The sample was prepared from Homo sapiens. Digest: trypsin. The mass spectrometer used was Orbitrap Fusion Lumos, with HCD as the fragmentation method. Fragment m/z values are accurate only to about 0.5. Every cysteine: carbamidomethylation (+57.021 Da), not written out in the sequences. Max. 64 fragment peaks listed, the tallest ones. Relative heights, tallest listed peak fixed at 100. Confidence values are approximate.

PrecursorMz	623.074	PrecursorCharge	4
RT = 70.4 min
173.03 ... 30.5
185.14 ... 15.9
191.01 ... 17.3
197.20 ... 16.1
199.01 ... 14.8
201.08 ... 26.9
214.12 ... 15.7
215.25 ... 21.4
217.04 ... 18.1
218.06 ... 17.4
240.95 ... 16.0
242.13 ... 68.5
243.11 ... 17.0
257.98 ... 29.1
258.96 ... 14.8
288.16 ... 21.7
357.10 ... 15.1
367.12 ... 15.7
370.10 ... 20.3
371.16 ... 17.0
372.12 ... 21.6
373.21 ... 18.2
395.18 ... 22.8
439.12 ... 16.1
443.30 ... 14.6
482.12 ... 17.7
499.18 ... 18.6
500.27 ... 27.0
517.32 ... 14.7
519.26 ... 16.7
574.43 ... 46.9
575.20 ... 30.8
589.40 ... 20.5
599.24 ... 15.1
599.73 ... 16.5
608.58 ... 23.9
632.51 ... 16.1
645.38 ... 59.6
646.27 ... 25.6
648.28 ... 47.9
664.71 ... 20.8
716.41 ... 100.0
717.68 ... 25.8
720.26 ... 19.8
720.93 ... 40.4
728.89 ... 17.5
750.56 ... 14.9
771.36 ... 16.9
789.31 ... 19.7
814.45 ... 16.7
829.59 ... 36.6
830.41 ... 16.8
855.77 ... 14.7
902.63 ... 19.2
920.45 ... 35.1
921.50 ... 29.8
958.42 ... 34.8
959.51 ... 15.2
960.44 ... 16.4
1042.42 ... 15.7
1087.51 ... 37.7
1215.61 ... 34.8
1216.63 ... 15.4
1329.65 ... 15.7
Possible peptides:
#1 LKSMEAEMIQLQEELAAAERAK	99%
Backbone bonds with an ion: 11 of 21; From protein: Myosin-9 (MYH9, P35579); Protein positions: 1675-1696; Species: Homo sapiens; Residues whose order the peaks leave open: L1-K2, S3-E5, A6-E7, Q10-L11, A18-K22
Fragment annotation:
173.03 ... 30.5 = none
185.14 ... 15.9 = none
191.01 ... 17.3 = none
197.20 ... 16.1 = none
199.01 ... 14.8 = none
201.08 ... 26.9 = y2-NH3
214.12 ... 15.7 = a2
215.25 ... 21.4 = none
217.04 ... 18.1 = none
218.06 ... 17.4 = none
240.95 ... 16.0 = none
242.13 ... 68.5 = b2
243.11 ... 17.0 = none
257.98 ... 29.1 = none
258.96 ... 14.8 = none
288.16 ... 21.7 = none
357.10 ... 15.1 = none
367.12 ... 15.7 = none
370.10 ... 20.3 = none
371.16 ... 17.0 = none
372.12 ... 21.6 = none
373.21 ... 18.2 = none
395.18 ... 22.8 = b7++
439.12 ... 16.1 = none
443.30 ... 14.6 = b4-NH3
482.12 ... 17.7 = none
499.18 ... 18.6 = none
500.27 ... 27.0 = none
517.32 ... 14.7 = b9++
519.26 ... 16.7 = none
574.43 ... 46.9 = y5
575.20 ... 30.8 = none
589.40 ... 20.5 = b5
599.24 ... 15.1 = none
599.73 ... 16.5 = none
608.58 ... 23.9 = y11++
632.51 ... 16.1 = none
645.38 ... 59.6 = y6
646.27 ... 25.6 = y6 isotope
648.28 ... 47.9 = none
664.71 ... 20.8 = none
716.41 ... 100.0 = y7
717.68 ... 25.8 = none
720.26 ... 19.8 = none
720.93 ... 40.4 = none
728.89 ... 17.5 = y13++
750.56 ... 14.9 = none
771.36 ... 16.9 = b7-H2O
789.31 ... 19.7 = b7
814.45 ... 16.7 = none
829.59 ... 36.6 = y8
830.41 ... 16.8 = y8 isotope
855.77 ... 14.7 = none
902.63 ... 19.2 = none
920.45 ... 35.1 = b8
921.50 ... 29.8 = none
958.42 ... 34.8 = y9 or b17++
959.51 ... 15.2 = none
960.44 ... 16.4 = none
1042.42 ... 15.7 = none
1087.51 ... 37.7 = y10
1215.61 ... 34.8 = y11
1216.63 ... 15.4 = y11 isotope
1329.65 ... 15.7 = none